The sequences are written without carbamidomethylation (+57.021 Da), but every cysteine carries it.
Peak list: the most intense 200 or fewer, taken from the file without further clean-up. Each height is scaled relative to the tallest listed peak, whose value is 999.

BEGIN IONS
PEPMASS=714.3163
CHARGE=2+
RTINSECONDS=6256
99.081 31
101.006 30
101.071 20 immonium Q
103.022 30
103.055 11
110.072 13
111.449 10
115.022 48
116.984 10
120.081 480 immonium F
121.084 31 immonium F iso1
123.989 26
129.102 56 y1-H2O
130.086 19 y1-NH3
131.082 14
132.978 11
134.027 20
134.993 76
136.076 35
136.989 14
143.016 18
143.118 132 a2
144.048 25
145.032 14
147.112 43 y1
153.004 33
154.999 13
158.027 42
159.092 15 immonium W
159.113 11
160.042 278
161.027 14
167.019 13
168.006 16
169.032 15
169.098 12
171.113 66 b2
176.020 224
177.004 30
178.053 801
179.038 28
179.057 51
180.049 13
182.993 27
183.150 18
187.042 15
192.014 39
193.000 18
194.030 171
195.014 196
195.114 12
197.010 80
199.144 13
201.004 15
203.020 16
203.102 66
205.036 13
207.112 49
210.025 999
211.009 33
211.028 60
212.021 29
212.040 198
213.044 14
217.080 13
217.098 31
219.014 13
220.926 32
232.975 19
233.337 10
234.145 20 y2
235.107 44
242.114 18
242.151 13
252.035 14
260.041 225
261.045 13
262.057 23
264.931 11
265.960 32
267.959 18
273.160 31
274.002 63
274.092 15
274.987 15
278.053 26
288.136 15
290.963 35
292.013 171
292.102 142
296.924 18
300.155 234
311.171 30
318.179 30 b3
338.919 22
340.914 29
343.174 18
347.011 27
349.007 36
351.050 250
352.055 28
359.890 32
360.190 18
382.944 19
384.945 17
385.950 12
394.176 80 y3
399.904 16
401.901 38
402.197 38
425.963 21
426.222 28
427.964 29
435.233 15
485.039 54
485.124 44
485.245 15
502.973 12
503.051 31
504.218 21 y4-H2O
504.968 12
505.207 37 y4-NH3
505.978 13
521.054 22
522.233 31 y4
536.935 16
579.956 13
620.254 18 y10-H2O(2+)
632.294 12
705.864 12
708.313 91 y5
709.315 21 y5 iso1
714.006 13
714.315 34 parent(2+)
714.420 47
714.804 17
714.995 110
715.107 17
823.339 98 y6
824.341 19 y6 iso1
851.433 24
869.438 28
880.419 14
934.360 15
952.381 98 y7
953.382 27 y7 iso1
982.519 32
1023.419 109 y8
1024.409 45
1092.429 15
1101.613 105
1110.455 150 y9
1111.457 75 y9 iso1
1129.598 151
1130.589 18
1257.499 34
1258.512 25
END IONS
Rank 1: GLFSAEDWQCSK, 0.99
Modifications: only the fixed ones | Formula: C62H90N16O21S | Mass error: -0.5 ppm | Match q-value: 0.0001 | Protein's organism: Drosophila melanogaster | Neutral mass: 1426.618 Da

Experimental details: The sample under study is from Drosophila melanogaster. Conditions of this sample: material: whole adult flies; extract: anti-GFP immunoprecipitate. The protease used was trypsin. The measurements were made on Q Exactive.